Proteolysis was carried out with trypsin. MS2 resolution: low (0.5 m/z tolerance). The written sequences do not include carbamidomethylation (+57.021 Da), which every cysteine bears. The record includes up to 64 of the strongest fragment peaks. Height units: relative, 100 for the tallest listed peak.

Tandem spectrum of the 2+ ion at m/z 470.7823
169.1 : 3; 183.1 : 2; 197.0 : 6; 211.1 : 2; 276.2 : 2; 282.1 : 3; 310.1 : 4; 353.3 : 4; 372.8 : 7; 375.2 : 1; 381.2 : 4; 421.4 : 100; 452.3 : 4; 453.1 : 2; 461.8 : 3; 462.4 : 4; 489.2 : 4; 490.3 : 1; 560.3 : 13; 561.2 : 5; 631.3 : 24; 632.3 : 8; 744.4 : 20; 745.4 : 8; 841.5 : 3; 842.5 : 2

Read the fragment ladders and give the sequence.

With a charge of 2+, the precursor at m/z 470.7823 amounts to 939.550 Da as a neutral molecule.

From the C-terminus, the y series, with water plus one proton (19.018) as its origin:
y2 276.2: +257.2 = a gap, perhaps A + W, or C(+57.02) + P, or E + K/Q, or R + T
y3 375.2: +99.0 = V
y4 489.2: +114.0 = N
y5 560.3: +71.1 = A
y6 631.3: +71.0 = A
y7 744.4: +113.1 = L/I
y8 841.5: +97.1 = P
MH+ minus the last y ion: 99.1 = V

b series | from N-terminus | start H+ (1.007):
b2 197.0: +196.0 = a gap, perhaps P + V
b3 310.1: +113.1 = L/I
b4 381.2: +71.1 = A
b5 452.3: +71.1 = A

That gives VPLAANV[257.2]; these steps do not settle the rest. Any L could be I.

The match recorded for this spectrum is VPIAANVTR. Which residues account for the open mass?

Gap 257.2 -> TR (257.149)
The whole peptide comes to 939.550 Da, against 939.550 measured.

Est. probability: 99%
Ions assigned: a2 (169.1), b2 (197.0), y2 (276.2), a3 (282.1), b3 (310.1), a4 (353.3), y7^2 (372.8), y3 (375.2), b4 (381.2), y8^2 (421.4), b5 (452.3), b5 isotope (453.1), precursor-18^2 (461.8), y4 (489.2), y4 isotope (490.3), y5 (560.3), y5 isotope (561.2), y6 (631.3), y6 isotope (632.3), y7 (744.4), y7 isotope (745.4), y8 (841.5), y8 isotope (842.5)